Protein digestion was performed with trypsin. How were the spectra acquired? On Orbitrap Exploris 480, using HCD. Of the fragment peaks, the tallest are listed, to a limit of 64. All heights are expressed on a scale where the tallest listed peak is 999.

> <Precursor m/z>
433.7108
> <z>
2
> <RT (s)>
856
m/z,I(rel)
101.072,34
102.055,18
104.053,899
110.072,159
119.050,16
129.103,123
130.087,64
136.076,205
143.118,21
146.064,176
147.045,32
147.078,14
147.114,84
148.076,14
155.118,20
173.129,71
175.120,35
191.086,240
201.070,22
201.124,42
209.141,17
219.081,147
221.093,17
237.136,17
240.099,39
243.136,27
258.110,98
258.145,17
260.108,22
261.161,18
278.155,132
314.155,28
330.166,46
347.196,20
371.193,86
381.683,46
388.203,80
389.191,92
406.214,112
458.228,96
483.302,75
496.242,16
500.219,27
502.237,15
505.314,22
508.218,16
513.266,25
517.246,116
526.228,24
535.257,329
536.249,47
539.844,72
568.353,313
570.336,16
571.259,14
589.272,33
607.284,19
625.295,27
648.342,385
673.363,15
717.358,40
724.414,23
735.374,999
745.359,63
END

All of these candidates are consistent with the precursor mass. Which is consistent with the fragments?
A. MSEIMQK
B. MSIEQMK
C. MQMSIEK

Chosen: B (MSIEQMK). The b and y ion matches total 5 for A, 8 for B and 3 for C.

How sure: almost certain, 99%
Matched peaks: [(101.07, "imm Q"), (102.06, "imm E"), (104.05, "imm M"), (129.10, "y1-H2O"), (130.09, "y1-NH3"), (147.11, "y1"), (173.13, "SI-CO internal"), (191.09, "a2"), (201.07, "b2-H2O"), (201.12, "SI internal"), (219.08, "b2"), (240.10, "EQ-H2O internal"), (243.14, "IE internal"), (258.11, "EQ internal"), (260.11, "QM internal"), (278.16, "y2"), (314.16, "b3-H2O"), (330.17, "SIE internal"), (371.19, "IEQ internal"), (388.20, "y3-H2O"), (389.19, "y3-NH3"), (406.21, "y3"), (458.23, "SIEQ internal"), (502.24, "IEQM internal"), (517.25, "y4-H2O"), (535.26, "y4"), (571.26, "b5-H2O"), (589.27, "b5"), (648.34, "y5"), (717.36, "y6-H2O"), (735.37, "y6")]